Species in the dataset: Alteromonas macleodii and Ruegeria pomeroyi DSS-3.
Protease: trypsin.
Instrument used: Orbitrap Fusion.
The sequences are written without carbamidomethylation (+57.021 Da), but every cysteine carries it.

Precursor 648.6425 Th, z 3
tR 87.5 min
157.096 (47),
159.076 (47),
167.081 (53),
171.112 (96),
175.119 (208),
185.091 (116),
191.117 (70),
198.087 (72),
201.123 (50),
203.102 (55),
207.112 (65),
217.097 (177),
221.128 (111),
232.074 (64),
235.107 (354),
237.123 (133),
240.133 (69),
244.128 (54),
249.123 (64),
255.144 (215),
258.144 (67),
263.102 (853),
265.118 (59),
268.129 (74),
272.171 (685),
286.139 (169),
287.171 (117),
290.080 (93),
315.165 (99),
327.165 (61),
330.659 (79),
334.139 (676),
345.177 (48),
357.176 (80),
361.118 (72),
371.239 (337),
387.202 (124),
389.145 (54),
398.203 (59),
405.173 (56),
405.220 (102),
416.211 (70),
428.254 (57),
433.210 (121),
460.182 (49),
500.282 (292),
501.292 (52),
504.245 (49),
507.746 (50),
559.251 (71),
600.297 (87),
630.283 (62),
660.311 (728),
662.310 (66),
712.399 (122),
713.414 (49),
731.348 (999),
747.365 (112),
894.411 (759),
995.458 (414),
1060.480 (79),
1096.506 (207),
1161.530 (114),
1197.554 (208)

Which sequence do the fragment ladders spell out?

The neutral mass is 1942.906 Da for the 3+ precursor at m/z 648.6425.

The y series goes from the C-terminus, and its starting value is water plus a proton (19.018):
y1 175.119: +156.101 = R
y2 272.171: +97.052 = P
y3 371.239: +99.068 = V
y4 500.282: +129.043 = E
y5 660.311: +160.029 = C(+57.02)
y6 731.348: +71.037 = A
y7 894.411: +163.063 = Y
y8 995.458: +101.047 = T
y9 1096.506: +101.048 = T
y10 1197.554: +101.048 = T
Intact peptide (MH+) less the final y ion: 746.36 = an unread stretch

b ions in order from the N-terminus, measured from a proton (1.007):
b2 263.102: +262.095 = possibly D + F, or M + M (order not shown)
b3 334.139: +71.037 = A
b4 433.210: +99.071 = V
b5 504.245: +71.035 = A
b? 747.365: +243.120 = possibly D + K, or G + W, or R + S (order not shown)

That gives <gap 262.095>AVA<gap 243.120>TTTYACEVPR; these steps do not settle the rest.

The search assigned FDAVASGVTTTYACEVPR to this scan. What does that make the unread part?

262.095: FD, 262.095 by calculation
243.120: SGV, 243.122 by calculation
Whole peptide: calculated 1942.909 Da, measured 1942.906.

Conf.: 99%
Peaks accounted for: 157.096 internal GV | 159.076 internal AS | 171.112 internal AV | 175.119 y1 | 185.091 internal TT-H2O | 201.123 internal VT | 203.102 internal TT | 232.074 internal AC | 235.107 a2 | 237.123 internal TY-CO | 240.133 internal VAS-H2O | 244.128 internal SGV | 255.144 y2-NH3 | 258.144 internal VAS | 263.102 b2 | 265.118 internal TY | 272.171 y2 | 286.139 internal DAV | 290.080 internal CE | 315.165 internal VASG | 330.659 y5 2+ | 334.139 b3 | 345.177 internal SGVT | 357.176 y6-H2O 2+ | 361.118 internal ACE | 371.239 y3 | 389.145 internal CEV | 433.210 b4 | 460.182 internal ACEV | 500.282 y4 | 504.245 b5 | 630.283 b7-H2O | 660.311 y5 | 731.348 y6 | 747.365 b8 | 894.411 y7 | 995.458 y8 | 1096.506 y9 | 1197.554 y10